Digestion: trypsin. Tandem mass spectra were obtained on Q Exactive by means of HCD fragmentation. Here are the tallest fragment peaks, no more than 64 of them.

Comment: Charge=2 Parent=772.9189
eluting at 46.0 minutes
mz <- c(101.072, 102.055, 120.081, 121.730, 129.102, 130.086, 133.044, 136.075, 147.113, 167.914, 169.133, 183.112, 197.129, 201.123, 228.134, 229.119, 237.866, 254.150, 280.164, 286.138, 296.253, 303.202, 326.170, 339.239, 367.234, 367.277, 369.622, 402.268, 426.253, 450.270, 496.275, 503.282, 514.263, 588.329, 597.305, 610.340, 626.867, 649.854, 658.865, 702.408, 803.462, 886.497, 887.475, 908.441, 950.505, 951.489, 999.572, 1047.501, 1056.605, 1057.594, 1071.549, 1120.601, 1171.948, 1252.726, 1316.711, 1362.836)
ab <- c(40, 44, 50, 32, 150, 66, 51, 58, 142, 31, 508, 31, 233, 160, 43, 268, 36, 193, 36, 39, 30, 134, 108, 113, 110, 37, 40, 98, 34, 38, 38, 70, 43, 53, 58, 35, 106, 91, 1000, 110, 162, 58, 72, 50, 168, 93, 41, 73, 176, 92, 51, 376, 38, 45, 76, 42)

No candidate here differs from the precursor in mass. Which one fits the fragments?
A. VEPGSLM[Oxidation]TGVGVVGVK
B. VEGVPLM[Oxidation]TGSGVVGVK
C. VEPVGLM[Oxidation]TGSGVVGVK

Choose C, VEPVGLM[Oxidation]TGSGVVGVK. Count of matched b and y ions: 8 for A, 10 for B and 12 for C.

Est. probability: 99%
Matched peaks: 658.865 [y14++], 169.133 [internal-PV-CO], 1120.601 [y12], 229.119 [b2], 197.129 [internal-PV], 254.150 [internal-PVG], 1056.605 [y12-CH4SO], 950.505 [y10], 803.462 [y9], 201.123 [a2], 129.102 [y1-H2O], 147.113 [y1], 303.202 [y3], 702.408 [y8], 367.234 [internal-PVGL], 326.170 [b3], 626.867 [y14-CH4SO++], 402.268 [y4], 649.854 [y14-H2O++], 1316.711 [y14], 130.086 [y1-NH3], 886.497 [y10-CH4SO], 1252.726 [y14-CH4SO], 102.055 [imm. E], 610.340 [y13++]